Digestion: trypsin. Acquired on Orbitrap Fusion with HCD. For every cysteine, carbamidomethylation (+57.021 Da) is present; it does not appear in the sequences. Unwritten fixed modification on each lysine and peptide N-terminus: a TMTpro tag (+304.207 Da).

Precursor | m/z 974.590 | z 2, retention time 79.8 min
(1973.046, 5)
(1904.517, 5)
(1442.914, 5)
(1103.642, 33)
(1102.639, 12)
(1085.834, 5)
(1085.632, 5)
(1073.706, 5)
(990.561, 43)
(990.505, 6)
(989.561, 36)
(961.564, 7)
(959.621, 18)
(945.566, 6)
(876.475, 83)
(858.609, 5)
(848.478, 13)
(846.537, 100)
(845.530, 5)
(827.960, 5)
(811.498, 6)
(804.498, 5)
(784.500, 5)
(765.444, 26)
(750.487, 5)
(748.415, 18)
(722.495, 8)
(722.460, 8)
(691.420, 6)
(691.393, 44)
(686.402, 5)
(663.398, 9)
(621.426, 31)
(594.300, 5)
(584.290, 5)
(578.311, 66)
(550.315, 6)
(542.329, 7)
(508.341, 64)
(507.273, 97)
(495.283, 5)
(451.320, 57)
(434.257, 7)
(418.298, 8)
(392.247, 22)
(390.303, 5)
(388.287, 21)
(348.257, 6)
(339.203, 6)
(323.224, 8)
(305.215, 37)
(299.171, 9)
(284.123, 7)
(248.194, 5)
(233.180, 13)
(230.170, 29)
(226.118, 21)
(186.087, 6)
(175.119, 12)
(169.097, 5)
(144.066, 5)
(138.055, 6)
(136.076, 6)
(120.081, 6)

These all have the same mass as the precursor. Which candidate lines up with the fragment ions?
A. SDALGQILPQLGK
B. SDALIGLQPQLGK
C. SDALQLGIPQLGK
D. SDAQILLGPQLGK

The answer is A. b and y ions matched to peaks: 13 for A, 9 for B, 11 for C and 8 for D.

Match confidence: 99%
Ions assigned:
int. GQ 186.09
int. PQ 226.12
int. LGQ 299.17
tag ion 305.22
int. LPQ 339.20
b1 392.25
y1 451.32
b2 507.27
y2 508.34
a3 550.32
b3 578.31
y3 621.43
a4 663.40
b4 691.39
b5 748.42
y5 846.54
a6 848.48
b6 876.48
y6 959.62
a7 961.56
b7 989.56
b7 iso1 990.56
b8 1102.64